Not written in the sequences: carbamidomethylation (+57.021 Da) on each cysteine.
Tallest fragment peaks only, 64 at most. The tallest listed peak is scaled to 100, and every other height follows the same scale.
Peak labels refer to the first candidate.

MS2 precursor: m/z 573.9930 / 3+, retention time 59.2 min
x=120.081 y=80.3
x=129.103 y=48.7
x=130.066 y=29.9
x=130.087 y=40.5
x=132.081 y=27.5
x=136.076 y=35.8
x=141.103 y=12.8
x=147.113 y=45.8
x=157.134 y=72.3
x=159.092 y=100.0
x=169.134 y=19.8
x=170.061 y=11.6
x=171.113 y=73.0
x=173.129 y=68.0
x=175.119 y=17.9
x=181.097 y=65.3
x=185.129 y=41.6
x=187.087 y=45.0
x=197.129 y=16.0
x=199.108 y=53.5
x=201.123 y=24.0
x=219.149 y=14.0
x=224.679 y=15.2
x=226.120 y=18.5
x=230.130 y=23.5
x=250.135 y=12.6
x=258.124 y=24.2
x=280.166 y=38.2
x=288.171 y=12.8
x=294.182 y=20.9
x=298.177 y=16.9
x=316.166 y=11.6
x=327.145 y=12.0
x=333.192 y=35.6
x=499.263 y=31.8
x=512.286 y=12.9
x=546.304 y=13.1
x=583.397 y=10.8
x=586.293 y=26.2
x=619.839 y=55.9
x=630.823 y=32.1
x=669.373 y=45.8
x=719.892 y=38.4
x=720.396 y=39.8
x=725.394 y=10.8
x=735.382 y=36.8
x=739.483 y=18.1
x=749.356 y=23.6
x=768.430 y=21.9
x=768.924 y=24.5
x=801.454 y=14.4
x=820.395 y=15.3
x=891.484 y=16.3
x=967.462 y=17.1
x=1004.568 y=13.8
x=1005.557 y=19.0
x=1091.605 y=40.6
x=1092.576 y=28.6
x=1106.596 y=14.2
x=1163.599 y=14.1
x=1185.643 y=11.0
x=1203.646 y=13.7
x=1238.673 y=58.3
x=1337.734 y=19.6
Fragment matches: 159.092 imm(W); 120.081 imm(F); 171.113 internal PT-28; 157.134 a(2); 173.129 internal TV-28; 181.097 internal PT-18; 1238.673 y(10); 619.839 y(10)^2; 199.108 internal PT; 129.103 y(1)-18; 669.373 y(11)^2; 147.113 y(1); 185.129 b(2); 1091.605 y(9); 130.087 y(1)-17; 720.396 y(12)^2 13C; 719.892 y(12)^2; 280.166 internal PTV-18; 735.382 y(6); 333.192 y(2); 201.123 internal TV; 768.430 y(13)^2; 1337.734 y(11); 298.177 internal PTV; 891.484 y(7); 1004.568 y(8); 546.304 y(9)^2; 316.166 y(2)-17
Leading candidate: IAPTVFSLRPGFTWK (70%); IAPTVFSIRPGFTWK (25%)
The sequence fits with Ile and with Leu.

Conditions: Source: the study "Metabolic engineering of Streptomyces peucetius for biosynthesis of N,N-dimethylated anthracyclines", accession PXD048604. Sample: Streptomyces peucetius subsp. caesius. Digestion protease: trypsin. The fragmentation method was HCD, and the measurements were made on Q Exactive HF.